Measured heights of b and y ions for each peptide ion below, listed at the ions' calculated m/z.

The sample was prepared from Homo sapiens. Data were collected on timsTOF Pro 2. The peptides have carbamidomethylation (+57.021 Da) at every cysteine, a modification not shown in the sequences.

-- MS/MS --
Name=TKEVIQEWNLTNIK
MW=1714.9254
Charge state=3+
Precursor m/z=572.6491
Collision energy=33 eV
260.197, 17 y2
359.193, 34 b3
414.727, 65 b7²⁺
458.261, 43 b4
475.287, 55 y4
571.345, 44 b5
573.301, 43 y9²⁺
588.372, 100 y5
699.404, 23 b6
702.414, 69 y6
743.899, 30 y12²⁺
785.417, 50 b13²⁺
807.946, 64 y13²⁺
828.446, 50 b7
888.494, 78 y7
1017.536, 38 y8
1128.568, 31 b9

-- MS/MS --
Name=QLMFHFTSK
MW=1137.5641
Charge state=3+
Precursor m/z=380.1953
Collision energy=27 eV
234.145, 39 y2
242.150, 51 b2
310.164, 65 y5²⁺
335.193, 82 y3
383.698, 58 y6²⁺
449.218, 36 y7²⁺
482.261, 100 y4
619.320, 75 y5
766.388, 47 y6
897.429, 40 y7

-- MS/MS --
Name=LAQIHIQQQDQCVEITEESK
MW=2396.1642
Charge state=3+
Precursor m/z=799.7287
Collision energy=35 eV
313.187, 94 b3
363.187, 47 y3
402.740, 68 b7²⁺
426.271, 46 b4
466.769, 32 b8²⁺
467.740, 63 y8²⁺
492.230, 20 y4
530.799, 56 b9²⁺
547.755, 60 y9²⁺
563.330, 72 b5
588.312, 77 b10²⁺
593.278, 56 y5
611.785, 54 y10²⁺
652.341, 52 b11²⁺
669.298, 44 y11²⁺
676.414, 28 b6
706.362, 100 y6
732.357, 49 b12²⁺
733.327, 98 y12²⁺
781.891, 80 b13²⁺
797.357, 34 y13²⁺
804.473, 58 b7
835.404, 69 y7
846.412, 77 b14²⁺
861.386, 97 y14²⁺
902.954, 57 b15²⁺
932.531, 78 b8
934.473, 54 y8
953.478, 53 b16²⁺
1043.000, 18 y17²⁺
1060.590, 17 b9
1082.521, 69 b18²⁺
1094.503, 64 y9
1107.029, 40 y18²⁺
1142.547, 27 y19²⁺
1175.617, 28 b10
1222.562, 43 y10
1303.675, 35 b11
1337.589, 29 y11
1465.647, 33 y12

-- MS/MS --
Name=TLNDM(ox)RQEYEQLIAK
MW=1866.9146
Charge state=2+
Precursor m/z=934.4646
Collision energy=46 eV
329.182, 100 b3
444.318, 58 y4
747.345, 17 b6
875.404, 50 b7
1004.447, 43 b8
1167.510, 49 b9
1296.552, 44 b10
1537.695, 44 b12

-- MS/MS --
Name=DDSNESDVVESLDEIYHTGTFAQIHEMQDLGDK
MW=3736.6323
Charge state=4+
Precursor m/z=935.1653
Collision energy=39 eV
561.179, 100 b5
763.238, 32 b7
862.306, 49 b8
961.375, 29 b9
1045.984, 50 y18²⁺
1072.473, 25 y9
1167.047, 29 y20²⁺
1224.560, 57 y21²⁺
1313.615, 32 y11

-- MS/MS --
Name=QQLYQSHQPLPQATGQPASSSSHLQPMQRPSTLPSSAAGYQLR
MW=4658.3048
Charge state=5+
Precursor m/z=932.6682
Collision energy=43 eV
257.124, 62 b2
612.312, 60 b10²⁺
760.386, 56 b13²⁺
952.485, 32 y9
1013.480, 26 b8
1044.536, 100 y19²⁺
1074.527, 42 b20²⁺
1223.617, 31 b10
1427.717, 28 y27²⁺

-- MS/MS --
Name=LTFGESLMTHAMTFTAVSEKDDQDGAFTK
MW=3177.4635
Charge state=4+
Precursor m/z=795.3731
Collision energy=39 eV
383.690, 40 y7²⁺
395.229, 15 y3
419.229, 26 b4
466.266, 59 y4
523.287, 28 y5
559.271, 3 b10²⁺
562.765, 100 y10²⁺
635.304, 33 b6
638.314, 28 y6
660.310, 20 b12²⁺
670.802, 3 y12²⁺
710.834, 41 b13²⁺
720.336, 32 y13²⁺
766.373, 17 y7
806.378, 30 y15²⁺
879.428, 23 b8
879.913, 28 y16²⁺
881.400, 18 y8
930.437, 31 y17²⁺
980.476, 28 b9
995.957, 29 y18²⁺
996.427, 26 y9
1027.982, 23 b19²⁺
1031.475, 27 y19²⁺
1100.005, 28 y20²⁺
1117.535, 9 b10
1124.522, 18 y10
1150.529, 24 y21²⁺
1216.049, 28 y22²⁺
1253.564, 39 y11
1272.591, 31 y23²⁺
1340.596, 5 y12
1439.665, 21 y13
1510.702, 10 y14